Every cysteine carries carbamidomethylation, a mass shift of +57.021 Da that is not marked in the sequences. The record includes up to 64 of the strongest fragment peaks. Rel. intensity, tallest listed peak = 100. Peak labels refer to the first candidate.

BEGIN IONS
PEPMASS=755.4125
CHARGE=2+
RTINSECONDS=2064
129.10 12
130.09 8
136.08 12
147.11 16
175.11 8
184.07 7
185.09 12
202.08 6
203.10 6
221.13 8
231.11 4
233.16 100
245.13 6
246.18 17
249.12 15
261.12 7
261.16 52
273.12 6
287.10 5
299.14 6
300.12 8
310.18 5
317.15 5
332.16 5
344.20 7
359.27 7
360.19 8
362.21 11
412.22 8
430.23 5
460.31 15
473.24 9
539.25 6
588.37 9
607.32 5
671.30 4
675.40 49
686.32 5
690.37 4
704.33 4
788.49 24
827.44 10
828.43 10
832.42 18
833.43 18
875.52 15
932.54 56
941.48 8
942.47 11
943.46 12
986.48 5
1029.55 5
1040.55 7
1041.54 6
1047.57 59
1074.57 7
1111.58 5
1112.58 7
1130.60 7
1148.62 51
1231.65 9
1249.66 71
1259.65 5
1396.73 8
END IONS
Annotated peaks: {"y1-H2O+": 129.10, "y1-NH3+": 130.09, "y1+": 147.11, "internal TT-CO": 175.11, "internal TT-H2O": 185.09, "internal TT": 203.10, "internal FT-CO": 221.13, "internal FT-H2O": 231.11, "a2+": 233.16, "y2+": 246.18, "internal FT": 249.12, "b2+": 261.16, "internal SQT-H2O": 299.14, "internal SQT": 317.15, "b3-H2O+": 344.20, "y3+": 359.27, "b3+": 362.21, "internal ISQT": 430.23, "y4+": 460.31, "y5+": 588.37, "y6+": 675.40, "b7-H2O+": 704.33, "y7+": 788.49, "y8+": 875.52, "y9+": 932.54, "y10-H2O+": 1029.55, "y10+": 1047.57, "y11-H2O+": 1130.60, "y11+": 1148.62, "y12-H2O+": 1231.65, "y12+": 1249.66, "y13+": 1396.73}
Proposed peptide: IFTTDGSISQTIVK
Estimated confidence: 0.99
Formula: C67H112N16O23
Bond coverage: 13 of 13
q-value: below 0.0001
Protein: Candidate pectin or pectate lyase (Fjoh_1231, A5FKK5)
Protein positions: 905-918
Taxon: Flavobacterium johnsoniae
Precursor neutral mass: 1508.810 Da
Residues whose order the peaks leave open: none
Likely co-fragmented peptide: GSGAYLQPYVYYK [z=2] - b3+ 202.08, b4+ 273.12, y2+ 310.18, y3+ 473.24, y6+ 832.42

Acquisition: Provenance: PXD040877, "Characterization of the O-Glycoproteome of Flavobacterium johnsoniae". The sample is from Flavobacterium johnsoniae UW101. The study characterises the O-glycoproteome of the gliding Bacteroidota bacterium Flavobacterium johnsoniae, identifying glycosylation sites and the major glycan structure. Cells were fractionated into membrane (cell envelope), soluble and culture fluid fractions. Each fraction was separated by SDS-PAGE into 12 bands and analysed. Conditions of this sample: strain: UW101; extract: SDS-PAGE gel bands, trypsin digest. Proteolysis was carried out with trypsin. Source instrument: Orbitrap Fusion Lumos.